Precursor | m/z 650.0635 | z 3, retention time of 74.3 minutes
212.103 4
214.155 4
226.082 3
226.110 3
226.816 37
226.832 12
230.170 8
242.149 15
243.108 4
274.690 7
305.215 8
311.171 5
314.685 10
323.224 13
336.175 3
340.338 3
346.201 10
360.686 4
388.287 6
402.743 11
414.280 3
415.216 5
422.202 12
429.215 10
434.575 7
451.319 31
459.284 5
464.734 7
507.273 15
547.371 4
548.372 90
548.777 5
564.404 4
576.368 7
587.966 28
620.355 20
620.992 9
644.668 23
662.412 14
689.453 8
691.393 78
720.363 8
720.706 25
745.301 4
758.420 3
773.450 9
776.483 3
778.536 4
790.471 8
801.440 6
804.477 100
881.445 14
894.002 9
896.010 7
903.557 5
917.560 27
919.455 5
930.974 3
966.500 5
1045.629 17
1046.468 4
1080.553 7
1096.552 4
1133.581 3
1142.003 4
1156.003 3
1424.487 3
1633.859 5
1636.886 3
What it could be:
  [+304.2071]-SDIALIQIQNPK[+304.2071]	firm
Share of listed intensity explained: 54%; Neutral mass: 1947.169 Da; Stretches of unproven order: S1-D2
Matched peaks: {"NP internal": 212.103, "IQ-28 internal": 214.155, "IQ internal": 242.149, "QN internal": 243.108, "y2^2": 274.690, "whole tag": 305.215, "y1": 451.319, "b2": 507.273, "y2": 548.372, "b3": 620.355, "y3": 662.412, "b4": 691.393, "y4-17": 773.450, "a5": 776.483, "y4": 790.471, "b5": 804.477, "y5": 903.557, "b6": 917.560, "b7": 1045.629}

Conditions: The digesting enzyme was trypsin. Spectra were acquired on Orbitrap Fusion Lumos.